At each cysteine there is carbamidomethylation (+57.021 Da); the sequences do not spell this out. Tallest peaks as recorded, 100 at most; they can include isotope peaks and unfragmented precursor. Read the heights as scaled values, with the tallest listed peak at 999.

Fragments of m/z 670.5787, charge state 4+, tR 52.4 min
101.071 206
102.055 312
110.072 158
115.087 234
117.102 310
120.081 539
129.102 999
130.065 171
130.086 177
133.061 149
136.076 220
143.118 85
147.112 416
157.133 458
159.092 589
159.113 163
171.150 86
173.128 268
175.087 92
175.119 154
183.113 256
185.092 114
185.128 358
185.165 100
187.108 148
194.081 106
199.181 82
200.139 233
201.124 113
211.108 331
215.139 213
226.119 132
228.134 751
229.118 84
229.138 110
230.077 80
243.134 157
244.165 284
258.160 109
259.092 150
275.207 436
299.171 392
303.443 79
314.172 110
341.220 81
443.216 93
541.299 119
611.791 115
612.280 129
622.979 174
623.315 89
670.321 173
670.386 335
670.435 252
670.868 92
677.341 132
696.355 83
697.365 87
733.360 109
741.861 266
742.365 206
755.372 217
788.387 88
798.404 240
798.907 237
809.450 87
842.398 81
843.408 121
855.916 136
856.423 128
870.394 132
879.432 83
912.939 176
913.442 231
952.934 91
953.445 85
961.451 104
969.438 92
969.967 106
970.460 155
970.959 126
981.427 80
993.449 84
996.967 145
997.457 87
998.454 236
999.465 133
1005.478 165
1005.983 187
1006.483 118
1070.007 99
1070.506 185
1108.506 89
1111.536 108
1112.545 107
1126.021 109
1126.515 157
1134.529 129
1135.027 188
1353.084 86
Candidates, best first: {"VQALEEANNDLENKIQDW(ox)YDKK": "75%", "something else": "25%"}
Observed mass: 2678.286 Da
Assigned peaks: 101.071 imm(Q), 102.055 imm(E), 129.102 y1-H2O, 130.086 y1-NH3, 136.076 imm(Y), 147.112 y1, 157.133 internal-AL-CO, 159.092 imm(W), 185.128 internal-AL, 187.108 y3-NH3++, 200.139 a2, 201.124 internal-DL-CO, 211.108 b2-NH3, 215.139 internal-LE-CO, 228.134 b2, 229.118 internal-DL, 229.138 b2 M+1, 230.077 internal-ND, 243.134 internal-LE, 259.092 internal-EE, 275.207 y2, 299.171 b3, 314.172 internal-ALE, 541.299 b5, 677.341 y10++, 741.861 y11++, 742.365 y11++ M+1, 755.372 y5, 798.404 y12++, 798.907 y12++ M+1, 855.916 y13++, 856.423 y13++ M+1, 870.394 y6, 912.939 y14++, 913.442 y14++ M+1, 961.451 y15-NH3++, 969.967 y15++, 970.460 y15++ M+1, 970.959 y15++ M+2, 981.427 y7-NH3, 996.967 y16-NH3++, 998.454 y7, 999.465 y7 M+1, 1005.478 y16++, 1005.983 y16++ M+1, 1006.483 y16++ M+2, 1070.007 y17++, 1070.506 y17++ M+1, 1111.536 y8, 1112.545 y8 M+1, 1126.021 y18-NH3++, 1126.515 y18-NH3++ M+1, 1134.529 y18++, 1135.027 y18++ M+1

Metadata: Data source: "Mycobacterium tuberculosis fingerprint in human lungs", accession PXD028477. Species in the dataset: Homo sapiens and Mycobacterium tuberculosis H37Rv. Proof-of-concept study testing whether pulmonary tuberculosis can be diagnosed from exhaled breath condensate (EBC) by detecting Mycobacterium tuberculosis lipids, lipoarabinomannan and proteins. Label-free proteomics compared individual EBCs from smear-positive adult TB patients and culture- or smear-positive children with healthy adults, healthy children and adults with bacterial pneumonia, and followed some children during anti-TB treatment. Conditions of this sample: material: exhaled breath condensate; extract: total protein, trypsin digest. The proteins underwent trypsin digestion. Tandem mass spectra were obtained on Q Exactive HF-X.